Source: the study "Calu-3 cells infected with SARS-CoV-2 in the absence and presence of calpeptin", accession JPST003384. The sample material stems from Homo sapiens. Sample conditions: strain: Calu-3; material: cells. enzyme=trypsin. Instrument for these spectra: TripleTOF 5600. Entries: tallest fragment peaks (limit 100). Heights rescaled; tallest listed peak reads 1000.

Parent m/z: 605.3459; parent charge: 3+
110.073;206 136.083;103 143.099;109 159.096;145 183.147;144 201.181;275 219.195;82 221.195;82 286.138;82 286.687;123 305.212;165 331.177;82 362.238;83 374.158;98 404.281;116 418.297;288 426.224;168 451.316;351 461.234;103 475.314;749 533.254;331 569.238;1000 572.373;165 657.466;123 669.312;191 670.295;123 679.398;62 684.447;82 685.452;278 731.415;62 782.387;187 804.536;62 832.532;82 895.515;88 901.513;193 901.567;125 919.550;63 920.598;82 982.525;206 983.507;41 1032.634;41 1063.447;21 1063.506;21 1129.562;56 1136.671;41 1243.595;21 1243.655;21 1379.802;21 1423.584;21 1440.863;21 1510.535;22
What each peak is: y3 426.224, y5 669.312, y6 782.387, y8 982.525, y9 1129.562, b1 418.297, b2 475.314, b3 572.373, b4 685.452, b5 832.532, b6 919.550, b7 1032.634, imm. H 110.073, tag ion 305.212
ID: [iTRAQ8plex]-LGPLFSLLNENHR (high, 99%)
Precursor mass error: +0.3 ppm; Matched intensity: 38%; Backbone bonds with an ion: 9 of 12; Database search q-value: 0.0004; Source protein: 26S proteasome non-ATPase regulatory subunit 5 (PSMD5, Q16401); Protein positions: 46-58; Organism: Homo sapiens; Neutral mass: 1813.016 Da; Stretches of unproven order: N9-E10, N11-R13